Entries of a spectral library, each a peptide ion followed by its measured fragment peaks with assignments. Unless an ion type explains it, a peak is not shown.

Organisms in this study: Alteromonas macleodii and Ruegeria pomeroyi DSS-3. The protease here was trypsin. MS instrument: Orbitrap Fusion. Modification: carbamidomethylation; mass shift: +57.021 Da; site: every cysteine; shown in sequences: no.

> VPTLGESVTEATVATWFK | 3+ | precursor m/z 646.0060
155.081 12 int. AT-H2O
159.091 29 immonium W
169.133 16 a2
171.112 14 int. LG
173.092 15 int. AT
173.128 24 int. VT-CO
197.128 14 b2
199.107 15 int. PT
201.123 15 int. VT
203.102 12 int. TE-CO
213.086 15 int. TE-H2O
231.097 24 int. TE
294.181 54 y2
480.259 37 y3
498.256 47 int. PTLGE
581.307 37 y4
597.323 20 b6
634.337 13 y5-H2O
652.344 100 y5
666.344 36 b7-H2O
684.356 34 b7
751.413 45 y6
765.410 14 b8-H2O
783.423 20 b8
852.458 44 y7
866.459 37 b9-H2O
884.468 12 b9
923.495 24 y8
1013.511 16 b10
1052.546 14 y9
1135.567 12 y10-H2O
1167.590 17 b12-H2O
Est. probability: 0.95

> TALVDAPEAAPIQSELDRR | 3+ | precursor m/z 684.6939
173.092 82 b2
175.119 22 y1
185.129 5 int. AL
185.165 22 int. LV-CO
199.107 7 int. PE-CO
213.159 11 int. LV
227.102 12 int. PE
286.175 58 b3
298.139 20 int. APE
313.209 7 y2-H2O
328.186 17 int. LVD
331.219 43 y2
369.176 14 int. APEA
557.303 13 y9++
592.822 7 y10++
628.339 22 y11++
692.861 7 y12++
732.877 9 y13-NH3++
741.387 100 y13++
768.399 5 y14-NH3++
776.906 92 y14++
825.911 7 y15-NH3++
834.419 79 y15++
883.954 38 y16++
940.495 18 y17++
1096.575 17 y9-NH3
1113.600 7 y9
Est. probability: 0.99

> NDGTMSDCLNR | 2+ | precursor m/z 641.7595
158.092 9 y1-NH3
175.119 46 y1
202.082 22 a2
213.050 13 b2-NH3
230.077 69 b2
256.092 19 int. DGT-H2O
274.102 11 int. DGT
287.099 18 b3
289.161 16 y2
370.134 19 b4-H2O
388.145 11 b4
562.276 48 y4
677.302 29 y5
764.334 100 y6
895.374 74 y7
996.422 21 y8
1053.444 47 y9
Est. probability: 0.99

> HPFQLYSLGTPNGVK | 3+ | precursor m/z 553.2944
212.102 13 int. PN
235.119 74 b2
269.124 23 int. PNG
276.134 13 int. FQ
303.204 16 y3
364.176 67 b3-H2O
368.193 17 int. PNGV
373.186 32 int. PFQ
486.271 13 int. PFQL
492.235 24 b4-H2O
497.272 14 y5-NH3
510.245 63 b4
514.298 98 y5
595.334 19 a5
605.319 32 b5-H2O
615.347 16 y6
623.329 76 b5
654.355 47 y7-H2O
672.366 100 y7
785.452 20 y8
854.474 25 y9-H2O
855.411 34 b7-H2O
872.482 38 y9
Est. probability: 0.99